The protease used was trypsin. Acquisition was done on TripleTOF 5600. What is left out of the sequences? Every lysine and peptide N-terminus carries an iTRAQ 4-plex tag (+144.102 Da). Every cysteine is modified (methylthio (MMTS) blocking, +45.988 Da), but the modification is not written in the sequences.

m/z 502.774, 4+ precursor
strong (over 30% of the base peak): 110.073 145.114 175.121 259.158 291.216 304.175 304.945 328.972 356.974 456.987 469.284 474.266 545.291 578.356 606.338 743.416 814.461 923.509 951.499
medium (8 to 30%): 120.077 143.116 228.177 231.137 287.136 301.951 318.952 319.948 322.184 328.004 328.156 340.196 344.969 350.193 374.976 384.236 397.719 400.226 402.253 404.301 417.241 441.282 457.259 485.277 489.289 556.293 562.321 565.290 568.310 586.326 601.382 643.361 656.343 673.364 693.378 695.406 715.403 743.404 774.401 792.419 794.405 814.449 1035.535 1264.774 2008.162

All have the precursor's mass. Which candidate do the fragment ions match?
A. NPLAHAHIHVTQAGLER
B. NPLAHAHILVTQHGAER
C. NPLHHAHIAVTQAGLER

C fits best.

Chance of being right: 0.99
Peak identities:
mz,ion
175.121,y1
417.241,y3
474.266,y4
673.364,y6
774.401,y7
469.284,b3
606.338,b4
743.404,b5
814.449,b6
951.499,b7
568.310,b9^2
287.136,y2-NH3
400.226,y3-NH3
656.343,y6-NH3
693.378,y13-NH3^2
923.509,a7
322.184,AHI internal
556.293,PLHHA internal
110.073,imm. H